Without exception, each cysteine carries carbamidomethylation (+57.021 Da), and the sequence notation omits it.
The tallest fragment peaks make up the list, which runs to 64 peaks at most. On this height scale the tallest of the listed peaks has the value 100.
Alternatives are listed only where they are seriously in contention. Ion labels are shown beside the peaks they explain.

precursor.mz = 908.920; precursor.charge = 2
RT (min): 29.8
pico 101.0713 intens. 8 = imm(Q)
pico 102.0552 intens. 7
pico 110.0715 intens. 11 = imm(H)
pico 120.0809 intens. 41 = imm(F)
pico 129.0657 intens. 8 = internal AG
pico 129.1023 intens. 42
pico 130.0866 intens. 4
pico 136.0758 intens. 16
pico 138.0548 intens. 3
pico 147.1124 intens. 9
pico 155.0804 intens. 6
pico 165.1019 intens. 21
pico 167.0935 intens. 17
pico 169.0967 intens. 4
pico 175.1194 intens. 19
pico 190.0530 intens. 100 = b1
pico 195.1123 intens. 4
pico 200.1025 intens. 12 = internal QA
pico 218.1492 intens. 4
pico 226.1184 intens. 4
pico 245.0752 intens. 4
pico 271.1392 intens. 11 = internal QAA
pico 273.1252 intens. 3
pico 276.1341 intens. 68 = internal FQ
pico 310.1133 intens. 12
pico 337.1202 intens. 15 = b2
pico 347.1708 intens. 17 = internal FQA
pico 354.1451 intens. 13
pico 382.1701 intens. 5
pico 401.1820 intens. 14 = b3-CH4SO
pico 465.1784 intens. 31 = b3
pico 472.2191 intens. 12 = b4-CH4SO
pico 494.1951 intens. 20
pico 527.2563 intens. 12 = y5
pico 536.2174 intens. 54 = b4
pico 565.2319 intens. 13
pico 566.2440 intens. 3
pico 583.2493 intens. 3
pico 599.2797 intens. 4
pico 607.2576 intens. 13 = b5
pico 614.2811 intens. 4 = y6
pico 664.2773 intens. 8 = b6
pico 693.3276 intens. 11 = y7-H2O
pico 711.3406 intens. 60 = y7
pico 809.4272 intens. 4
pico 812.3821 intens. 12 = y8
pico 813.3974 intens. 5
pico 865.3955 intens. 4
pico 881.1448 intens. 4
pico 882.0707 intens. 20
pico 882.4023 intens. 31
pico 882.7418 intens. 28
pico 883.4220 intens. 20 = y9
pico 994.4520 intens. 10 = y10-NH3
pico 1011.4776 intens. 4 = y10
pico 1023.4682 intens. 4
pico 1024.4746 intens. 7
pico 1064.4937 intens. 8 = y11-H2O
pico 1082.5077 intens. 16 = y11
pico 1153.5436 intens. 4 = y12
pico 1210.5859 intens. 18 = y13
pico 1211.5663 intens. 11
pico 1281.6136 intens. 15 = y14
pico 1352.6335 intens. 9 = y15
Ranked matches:
1) (+42.01)-M(+15.99)FQAAGAAQATPSHDAKG [secure]
Formula: C76H117N23O27S
Monoisotopic mass: 1815.8210 Da
Protein: LIM domain-containing protein 2 (LIMD2, Q9BT23)
Protein's organism: Homo sapiens
Stretches of unproven order: H14-G18

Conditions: The specimen is from Homo sapiens. Sample details: material: peripheral blood mononuclear cells; treatment: untreated control; extract: nuclear proteins; method: Q Exactive LC-MS/MS. Acquired with HCD fragmentation.